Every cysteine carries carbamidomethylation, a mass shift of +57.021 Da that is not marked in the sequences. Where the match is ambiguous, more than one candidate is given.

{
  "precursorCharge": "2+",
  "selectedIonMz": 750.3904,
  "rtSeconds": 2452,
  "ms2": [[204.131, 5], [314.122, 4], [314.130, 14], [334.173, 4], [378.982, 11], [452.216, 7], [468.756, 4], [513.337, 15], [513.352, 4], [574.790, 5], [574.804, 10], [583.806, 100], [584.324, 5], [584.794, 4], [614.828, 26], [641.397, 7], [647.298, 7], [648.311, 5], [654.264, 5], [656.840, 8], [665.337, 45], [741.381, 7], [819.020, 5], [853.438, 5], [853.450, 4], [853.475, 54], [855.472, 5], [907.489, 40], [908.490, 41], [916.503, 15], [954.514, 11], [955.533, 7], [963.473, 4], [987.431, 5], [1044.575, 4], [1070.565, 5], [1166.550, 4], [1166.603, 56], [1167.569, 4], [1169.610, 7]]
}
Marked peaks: y2 +GK (204.131); y5 +PIV (513.337); y7 +GA (641.397); y9 +PD (853.475); y10 +T (954.514); y12 +PD (1166.603); y12++ (583.806); y13++ +Y (665.337); b3 +GLY (334.173); b6 +PDT (647.298); b10 (987.431); y10-H2O++ (468.756); y12-H2O++ (574.804); parent-H2O++ (741.381)
Top candidate: GLYPDTPDGAPIVGK
How sure: confident
Lower-ranked matches: -
PTMs: none | Calculated mass: 1498.7668 Da | Error: -0.3 ppm | Source protein: D-amino acid dehydrogenase (NEF87_004804, A0ABY6HYB0) | Species: Candidatus Lokiarchaeum | Measured neutral mass: 1498.766 Da | Residues whose order the peaks leave open: G1-L2, P4-D5, P7-D8, G9-A10, P11-V13, G14-K15

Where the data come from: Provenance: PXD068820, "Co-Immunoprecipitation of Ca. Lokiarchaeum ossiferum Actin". The sample comes from Candidatus Lokiarchaeum ossiferum. Experimental condition: material: formaldehyde-crosslinked cell lysate; treatment: anti-Lokiactin antibody pull-down; extract: immunoprecipitation, on-bead digest. The protease used was trypsin. MS/MS acquired on timsTOF HT.